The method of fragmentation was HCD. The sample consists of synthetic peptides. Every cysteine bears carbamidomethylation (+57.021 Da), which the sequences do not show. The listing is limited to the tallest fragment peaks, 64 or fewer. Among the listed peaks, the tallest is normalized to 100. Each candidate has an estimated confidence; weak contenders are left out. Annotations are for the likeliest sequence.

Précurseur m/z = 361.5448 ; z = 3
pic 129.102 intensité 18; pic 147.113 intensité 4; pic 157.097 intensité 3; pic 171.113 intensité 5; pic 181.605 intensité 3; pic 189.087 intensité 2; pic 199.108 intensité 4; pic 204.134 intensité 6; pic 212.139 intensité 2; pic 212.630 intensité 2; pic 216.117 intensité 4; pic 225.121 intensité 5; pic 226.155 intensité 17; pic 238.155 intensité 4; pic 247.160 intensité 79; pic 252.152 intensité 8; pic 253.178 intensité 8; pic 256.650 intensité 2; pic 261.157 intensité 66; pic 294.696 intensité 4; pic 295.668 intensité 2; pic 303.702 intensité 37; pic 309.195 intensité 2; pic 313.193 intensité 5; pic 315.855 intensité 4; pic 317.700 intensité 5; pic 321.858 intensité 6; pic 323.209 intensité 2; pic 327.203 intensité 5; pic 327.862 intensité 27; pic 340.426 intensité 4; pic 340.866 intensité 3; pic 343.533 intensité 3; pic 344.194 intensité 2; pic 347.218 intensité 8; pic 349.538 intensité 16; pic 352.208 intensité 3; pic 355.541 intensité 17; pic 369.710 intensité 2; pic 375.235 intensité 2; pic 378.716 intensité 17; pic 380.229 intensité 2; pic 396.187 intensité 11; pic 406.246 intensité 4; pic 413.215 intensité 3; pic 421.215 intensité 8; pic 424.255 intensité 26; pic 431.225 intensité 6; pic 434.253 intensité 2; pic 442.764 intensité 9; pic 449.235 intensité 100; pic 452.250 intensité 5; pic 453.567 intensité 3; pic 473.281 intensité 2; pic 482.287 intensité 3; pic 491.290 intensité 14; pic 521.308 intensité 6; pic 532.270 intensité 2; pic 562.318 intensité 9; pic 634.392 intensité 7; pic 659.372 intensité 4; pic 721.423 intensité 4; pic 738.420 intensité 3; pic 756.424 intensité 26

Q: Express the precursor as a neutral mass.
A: The calculation (m/z − 1.00728) × 3 returns 1081.613 Da.

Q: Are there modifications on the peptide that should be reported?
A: No modification to report.

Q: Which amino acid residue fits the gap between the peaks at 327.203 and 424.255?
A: With a residue mass of 97.053, proline (P) matches the gap of 97.052.

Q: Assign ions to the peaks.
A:
* 147.113 = y1 +K
* 204.134 = y2 +G
* 261.157 = y3 +G
* 181.605 = y4++ +T
* 449.235 = y5 +S
* 225.121 = y5++
* 562.318 = y6 +L
* 659.372 = y7 +P
* 756.424 = y8 +P
* 378.716 = y8++
* 442.764 = y9++ +K
* 491.290 = y10++ +P
* 327.862 = y10+++
* 199.108 = b2 +TP
* 327.203 = b3 +K
* 424.255 = b4 +P
* 212.630 = b4++
* 521.308 = b5 +P
* 634.392 = b6 +L
* 317.700 = b6++
* 721.423 = b7 +S
* 129.102 = y1-H2O
* 344.194 = y4-H2O
* 431.225 = y5-H2O
* 216.117 = y5-H2O++
* 738.420 = y8-H2O
* 369.710 = y8-H2O++
* 434.253 = y9-NH3++
* 482.287 = y10-H2O++
* 309.195 = b3-H2O
* 406.246 = b4-H2O
* 252.152 = b5-H2O++
* 352.208 = b7-H2O++
* 171.113 = a2
* 355.541 = precursor-H2O+++
* 189.087 = internal ST
* 226.155 = internal PK
* 323.209 = internal PKP

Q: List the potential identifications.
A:
#1 TPKPPLSTGGK: very high